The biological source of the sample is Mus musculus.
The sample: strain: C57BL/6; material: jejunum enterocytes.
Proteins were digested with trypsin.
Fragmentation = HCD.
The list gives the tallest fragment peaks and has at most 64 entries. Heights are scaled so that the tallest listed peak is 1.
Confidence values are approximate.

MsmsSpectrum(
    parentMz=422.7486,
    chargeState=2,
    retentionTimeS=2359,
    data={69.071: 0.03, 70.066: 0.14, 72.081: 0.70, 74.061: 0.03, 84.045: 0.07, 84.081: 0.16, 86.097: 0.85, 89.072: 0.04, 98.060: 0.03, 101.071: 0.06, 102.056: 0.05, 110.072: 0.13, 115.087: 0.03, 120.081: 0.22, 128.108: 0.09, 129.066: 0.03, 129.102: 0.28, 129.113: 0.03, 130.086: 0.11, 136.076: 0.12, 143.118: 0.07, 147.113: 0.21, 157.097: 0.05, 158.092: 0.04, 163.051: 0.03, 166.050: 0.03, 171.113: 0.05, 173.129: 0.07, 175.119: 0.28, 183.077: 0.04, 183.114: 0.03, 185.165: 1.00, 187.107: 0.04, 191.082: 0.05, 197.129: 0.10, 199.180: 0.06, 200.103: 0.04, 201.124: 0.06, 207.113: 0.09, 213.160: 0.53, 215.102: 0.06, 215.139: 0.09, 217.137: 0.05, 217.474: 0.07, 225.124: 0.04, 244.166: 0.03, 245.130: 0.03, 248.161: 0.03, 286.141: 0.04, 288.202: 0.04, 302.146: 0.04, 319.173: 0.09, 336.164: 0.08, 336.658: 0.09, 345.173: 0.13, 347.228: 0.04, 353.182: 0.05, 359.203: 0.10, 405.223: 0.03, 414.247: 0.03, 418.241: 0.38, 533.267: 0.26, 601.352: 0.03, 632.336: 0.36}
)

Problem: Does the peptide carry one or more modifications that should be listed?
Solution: No, there is none to report.

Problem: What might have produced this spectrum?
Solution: VLVDVGSR (confidence 99%)

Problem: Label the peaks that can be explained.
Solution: y1 (175.119); y3 (319.173); y4 (418.241); y5 (533.267); y6 (632.336); b2 (213.160); y1-NH3 (158.092); y3-NH3 (302.146); a2 (185.165); int. VG-CO (129.102); int. VG (157.097); int. VD-CO (187.107); int. VD (215.102); immonium V (72.081); immonium L/I (86.097); immonium R (129.113)

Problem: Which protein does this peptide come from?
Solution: RIKEN cDNA 2700097O09 gene (2700097O09Rik, Q6PGK3), residues 146 to 153.

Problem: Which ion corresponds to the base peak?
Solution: mz=185.165; ion=a2; description=the first 2 residues (VL), charge 1+, minus CO